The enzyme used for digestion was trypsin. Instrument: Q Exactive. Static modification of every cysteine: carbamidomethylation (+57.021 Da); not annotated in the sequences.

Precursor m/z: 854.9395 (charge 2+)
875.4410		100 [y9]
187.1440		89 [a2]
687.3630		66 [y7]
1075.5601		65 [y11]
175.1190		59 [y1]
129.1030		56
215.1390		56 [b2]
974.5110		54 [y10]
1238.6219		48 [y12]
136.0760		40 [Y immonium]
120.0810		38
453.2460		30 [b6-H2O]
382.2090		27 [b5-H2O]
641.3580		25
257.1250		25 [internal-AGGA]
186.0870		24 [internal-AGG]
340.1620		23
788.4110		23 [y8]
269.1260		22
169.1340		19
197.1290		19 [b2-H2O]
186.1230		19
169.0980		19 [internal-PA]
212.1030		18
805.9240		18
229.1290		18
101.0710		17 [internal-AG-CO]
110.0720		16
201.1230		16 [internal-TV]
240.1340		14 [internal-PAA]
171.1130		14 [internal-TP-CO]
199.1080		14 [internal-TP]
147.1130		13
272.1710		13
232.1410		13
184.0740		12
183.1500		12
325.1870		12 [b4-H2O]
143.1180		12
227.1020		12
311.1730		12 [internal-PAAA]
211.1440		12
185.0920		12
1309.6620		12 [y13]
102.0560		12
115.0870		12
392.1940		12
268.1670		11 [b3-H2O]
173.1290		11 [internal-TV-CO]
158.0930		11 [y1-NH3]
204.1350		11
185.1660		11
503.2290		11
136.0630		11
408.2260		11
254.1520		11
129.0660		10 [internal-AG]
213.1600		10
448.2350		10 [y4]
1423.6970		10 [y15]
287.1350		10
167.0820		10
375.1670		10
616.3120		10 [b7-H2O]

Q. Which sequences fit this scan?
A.
#1 TLAGGAYTVSTPAAAAMR (99%)

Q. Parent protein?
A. 60S ribosomal protein L43 (NCU07562, Q7S1Z1), residues 63 to 80.

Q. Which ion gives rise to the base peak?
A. The ion observed at m/z 875.4410 is y9. It represents the last 9 residues (STPAAAAMR), charge 1+.